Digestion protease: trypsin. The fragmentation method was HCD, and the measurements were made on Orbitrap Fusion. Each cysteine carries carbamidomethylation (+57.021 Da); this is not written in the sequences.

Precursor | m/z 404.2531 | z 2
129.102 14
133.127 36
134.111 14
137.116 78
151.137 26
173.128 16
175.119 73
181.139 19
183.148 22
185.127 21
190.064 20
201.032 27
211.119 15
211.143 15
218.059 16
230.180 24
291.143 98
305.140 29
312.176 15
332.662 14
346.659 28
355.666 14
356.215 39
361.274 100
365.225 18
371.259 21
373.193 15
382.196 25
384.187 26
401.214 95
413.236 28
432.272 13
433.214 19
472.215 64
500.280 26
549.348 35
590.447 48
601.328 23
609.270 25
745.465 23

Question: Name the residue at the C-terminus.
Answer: Lysine [K].

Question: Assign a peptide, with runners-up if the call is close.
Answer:
1. GCPK[Label:2H(4)]PIK[Label:2H(4)], 0.95

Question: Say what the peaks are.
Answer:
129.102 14 n/a
133.127 36 y1-H2O
134.111 14 y1-NH3
137.116 78 n/a
151.137 26 y1
173.128 16 n/a
175.119 73 n/a
181.139 19 n/a
183.148 22 n/a
185.127 21 n/a
190.064 20 a2
201.032 27 n/a
211.119 15 n/a
211.143 15 n/a
218.059 16 b2
230.180 24 n/a
291.143 98 n/a
305.140 29 n/a
312.176 15 n/a
332.662 14 n/a
346.659 28 n/a
355.666 14 n/a
356.215 39 n/a
361.274 100 y3
365.225 18 n/a
371.259 21 n/a
373.193 15 n/a
382.196 25 n/a
384.187 26 n/a
401.214 95 n/a
413.236 28 n/a
432.272 13 n/a
433.214 19 n/a
472.215 64 n/a
500.280 26 n/a
549.348 35 n/a
590.447 48 y5
601.328 23 n/a
609.270 25 n/a
745.465 23 n/a

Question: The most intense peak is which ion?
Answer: The peak at m/z 361.274 is assigned to y3, which represents the last 3 residues (PIK), charge 1+.

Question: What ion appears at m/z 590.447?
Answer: The peak at m/z 590.447 belongs to y5, i.e. the last 5 residues (PKPIK), charge 1+.

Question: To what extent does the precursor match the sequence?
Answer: By calculation the m/z is 404.2535, which means an error of -0.9 ppm.